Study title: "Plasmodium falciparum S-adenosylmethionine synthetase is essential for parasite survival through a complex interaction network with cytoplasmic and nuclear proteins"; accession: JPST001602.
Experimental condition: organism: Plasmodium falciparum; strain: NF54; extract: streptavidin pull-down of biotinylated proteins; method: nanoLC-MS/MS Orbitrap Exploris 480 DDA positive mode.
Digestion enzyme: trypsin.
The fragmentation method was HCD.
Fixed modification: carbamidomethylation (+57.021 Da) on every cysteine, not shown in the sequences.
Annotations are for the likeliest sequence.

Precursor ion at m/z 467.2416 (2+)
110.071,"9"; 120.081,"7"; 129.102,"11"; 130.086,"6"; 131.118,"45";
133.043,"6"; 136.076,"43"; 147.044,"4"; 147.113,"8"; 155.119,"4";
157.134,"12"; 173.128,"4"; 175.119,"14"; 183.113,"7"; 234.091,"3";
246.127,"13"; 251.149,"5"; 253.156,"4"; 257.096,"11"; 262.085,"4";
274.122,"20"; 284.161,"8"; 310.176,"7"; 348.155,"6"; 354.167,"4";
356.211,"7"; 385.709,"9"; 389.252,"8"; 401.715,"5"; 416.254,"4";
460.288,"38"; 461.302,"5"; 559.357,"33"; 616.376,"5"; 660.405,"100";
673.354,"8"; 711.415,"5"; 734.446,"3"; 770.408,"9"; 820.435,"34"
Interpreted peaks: 147.113 [y1 +K], 310.176 [y2 +Y], 673.354 [y5 +SYI], 770.408 [y6 +P], 385.709 [y6^2+], 348.155 [b3 +YPS], 129.102 [y1-18], 130.086 [y1-17], 136.076 [imm Y]
First choice: YPSYIYK, confident, 99%
Modified residues: none
Precursor error: +4.6 ppm
Explained intensity: 20%
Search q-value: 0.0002
Neutral mass: 932.469 Da
Probable co-eluting peptide: LCTVATLR/2 at m/z 467.26, with 175.119 [y1], 274.122 [b2], 389.252 [y3], 460.288 [y4], 559.357 [y5], 660.405 [y6], 820.435 [y7]